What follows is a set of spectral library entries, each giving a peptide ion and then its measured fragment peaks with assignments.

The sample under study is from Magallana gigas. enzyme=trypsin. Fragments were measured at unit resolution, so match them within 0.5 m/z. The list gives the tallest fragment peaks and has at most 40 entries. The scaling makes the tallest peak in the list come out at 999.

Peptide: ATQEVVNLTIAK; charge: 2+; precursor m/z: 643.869
635.1;999 "precursor-H2O++"
758.5;837 "y7"
574.9;769
558.0;649 "y10++"
631.6;516
780.5;469
529.3;428 "b5"
659.4;421 "y6"
549.1;380
584.3;367
432.4;355 "y4"
986.6;344 "y9"
857.6;337 "y8"
842.2;306
851.1;300
390.9;280
759.5;269 "y7 isotope"
855.5;266 "b8"
956.5;233 "b9"
331.3;231 "y3"
781.5;229
628.4;218 "b6"
626.5;205
852.0;185
575.9;185
430.2;172 "b4"
511.3;171 "b5-H2O"
566.0;170
673.4;162
664.1;146
524.5;143
585.4;139
634.1;131
987.6;127 "y9 isotope"
545.4;124 "y5"
614.5;123
1051.6;117 "b10-H2O"
441.4;112
608.6;104 "y11++"
858.7;103 "y8 isotope"
Confidence in the match: 0.99